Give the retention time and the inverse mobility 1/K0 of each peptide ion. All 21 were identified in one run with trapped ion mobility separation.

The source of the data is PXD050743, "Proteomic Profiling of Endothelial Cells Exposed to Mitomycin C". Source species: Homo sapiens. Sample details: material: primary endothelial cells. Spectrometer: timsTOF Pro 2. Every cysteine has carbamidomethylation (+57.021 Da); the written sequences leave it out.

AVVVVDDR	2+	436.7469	13.4	0.794
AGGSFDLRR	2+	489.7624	12.1	0.836
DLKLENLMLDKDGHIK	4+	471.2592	36.0	0.754
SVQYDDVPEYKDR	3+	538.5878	15.8	0.750
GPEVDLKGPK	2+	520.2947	12.4	0.867
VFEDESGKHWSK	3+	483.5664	10.1	0.759
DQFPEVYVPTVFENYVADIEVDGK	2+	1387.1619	62.4	1.357
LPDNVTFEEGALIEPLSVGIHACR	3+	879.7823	55.9	1.122
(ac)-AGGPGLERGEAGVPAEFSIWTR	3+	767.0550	48.9	0.987
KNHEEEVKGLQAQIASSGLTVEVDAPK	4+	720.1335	34.8	1.016
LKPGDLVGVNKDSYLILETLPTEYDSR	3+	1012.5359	55.3	1.050
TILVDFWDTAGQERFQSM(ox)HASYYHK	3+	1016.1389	54.2	1.165
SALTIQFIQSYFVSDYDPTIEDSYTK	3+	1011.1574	61.4	1.053
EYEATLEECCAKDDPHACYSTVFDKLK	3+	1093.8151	34.0	1.105
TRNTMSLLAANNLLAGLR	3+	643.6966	54.3	0.921
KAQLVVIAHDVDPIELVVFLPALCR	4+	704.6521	62.1	0.890
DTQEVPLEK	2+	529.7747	14.1	0.848
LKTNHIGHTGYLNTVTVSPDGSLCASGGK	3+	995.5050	25.3	1.069
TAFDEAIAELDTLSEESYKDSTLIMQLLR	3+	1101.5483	64.2	1.101
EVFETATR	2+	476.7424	12.8	0.820
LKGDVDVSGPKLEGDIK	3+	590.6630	21.6	0.901